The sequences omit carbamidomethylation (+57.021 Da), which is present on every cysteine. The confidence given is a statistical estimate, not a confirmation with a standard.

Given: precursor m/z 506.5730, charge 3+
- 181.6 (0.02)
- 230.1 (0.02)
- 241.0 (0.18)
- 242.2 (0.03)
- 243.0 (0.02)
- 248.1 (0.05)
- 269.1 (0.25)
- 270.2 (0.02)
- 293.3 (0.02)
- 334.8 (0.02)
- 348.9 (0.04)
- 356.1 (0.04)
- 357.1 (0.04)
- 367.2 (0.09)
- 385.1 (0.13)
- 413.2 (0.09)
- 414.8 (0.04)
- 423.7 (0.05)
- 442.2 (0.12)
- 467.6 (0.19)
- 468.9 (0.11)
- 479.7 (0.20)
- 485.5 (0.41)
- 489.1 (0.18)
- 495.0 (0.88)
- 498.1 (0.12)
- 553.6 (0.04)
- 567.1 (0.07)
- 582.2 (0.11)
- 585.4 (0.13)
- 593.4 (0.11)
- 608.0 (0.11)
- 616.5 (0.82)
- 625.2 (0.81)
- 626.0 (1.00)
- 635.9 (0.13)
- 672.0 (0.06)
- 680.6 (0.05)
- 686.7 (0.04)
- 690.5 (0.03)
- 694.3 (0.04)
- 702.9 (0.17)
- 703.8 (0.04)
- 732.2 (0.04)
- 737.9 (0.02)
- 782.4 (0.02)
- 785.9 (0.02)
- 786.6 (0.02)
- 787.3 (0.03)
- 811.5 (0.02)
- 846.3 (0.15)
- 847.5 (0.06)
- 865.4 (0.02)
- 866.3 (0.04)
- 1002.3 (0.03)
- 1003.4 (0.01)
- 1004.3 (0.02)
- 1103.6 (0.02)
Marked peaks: 248.1 (y2+); 385.1 (y3+); 498.1 (y4+); 585.4 (y5+); 732.2 (y6+); 846.3 (y7+); 423.7 (y7++); 582.2 (y10++); 625.2 (y11++); 269.1 (b2+); 356.1 (b3+); 413.2 (b4+); 672.0 (b6+); 467.6 (b8++); 635.9 (b11++); 414.8 (y7-H2O++); 1002.3 (b9-H2O+); 241.0 (a2+); 367.2 (y3-H2O+ or y6++); 847.5 (y7+ isotope); 1003.4 (b9-H2O+ isotope)
Sequence: [+26.0157]-LESGMQNM[+15.9949]SIHTK 0.55 or [+26.0157]-LESGM[+15.9949]QNMSIHTK 0.10
Neutral mass: 1516.697 Da

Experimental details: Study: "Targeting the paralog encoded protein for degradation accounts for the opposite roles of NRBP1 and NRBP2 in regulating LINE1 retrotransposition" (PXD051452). Sampled organism(s): Homo sapiens. Experimental condition: strain: MCF-7; material: cells; extract: immunoprecipitate, in-gel trypsin digest. Enzyme used for proteolysis: trypsin. The fragment scans are low resolution (about ±0.5 m/z).